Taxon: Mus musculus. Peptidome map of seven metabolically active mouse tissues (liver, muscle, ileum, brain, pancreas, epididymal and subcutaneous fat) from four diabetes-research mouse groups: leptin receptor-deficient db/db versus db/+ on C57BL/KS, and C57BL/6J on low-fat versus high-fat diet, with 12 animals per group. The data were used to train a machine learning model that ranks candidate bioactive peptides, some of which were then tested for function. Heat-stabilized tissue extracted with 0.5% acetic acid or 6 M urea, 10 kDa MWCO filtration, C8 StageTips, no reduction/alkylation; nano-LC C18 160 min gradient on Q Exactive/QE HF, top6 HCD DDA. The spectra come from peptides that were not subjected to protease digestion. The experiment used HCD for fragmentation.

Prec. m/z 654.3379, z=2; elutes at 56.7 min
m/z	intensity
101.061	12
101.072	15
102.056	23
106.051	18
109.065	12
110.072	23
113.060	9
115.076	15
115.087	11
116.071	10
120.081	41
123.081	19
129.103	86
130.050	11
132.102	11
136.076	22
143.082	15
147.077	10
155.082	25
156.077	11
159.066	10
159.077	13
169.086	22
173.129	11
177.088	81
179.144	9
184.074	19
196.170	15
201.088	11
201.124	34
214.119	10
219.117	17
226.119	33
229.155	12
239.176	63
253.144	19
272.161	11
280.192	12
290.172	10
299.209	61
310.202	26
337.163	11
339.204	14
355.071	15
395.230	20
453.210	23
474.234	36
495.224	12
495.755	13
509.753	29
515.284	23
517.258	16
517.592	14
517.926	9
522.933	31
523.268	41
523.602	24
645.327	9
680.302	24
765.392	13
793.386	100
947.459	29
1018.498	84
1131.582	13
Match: AAGHLDDLPGALSA (prob. 99%)
PTMs: none
Formula: C56H90N16O20
Explained intensity: 39%
Bonds covered: 7 of 13
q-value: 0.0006
Neutral mass: 1306.661 Da
Peak assignments: imm. H 110.072, a(2) 115.087, b(2) 143.082, y(2)-H2O 159.077, y(2) 177.088, internal PGA 226.119, y(3)-H2O 272.161, y(3) 290.172, b(4) 337.163, internal LPGA 339.204, b(10)^2+ 474.234, b(11)^2+ 509.753, y(6) 515.284, precursor-H2O^2+ 645.327, b(7) 680.302, a(8) 765.392, b(8) 793.386, b(10) 947.459, b(11) 1018.498, b(12) 1131.582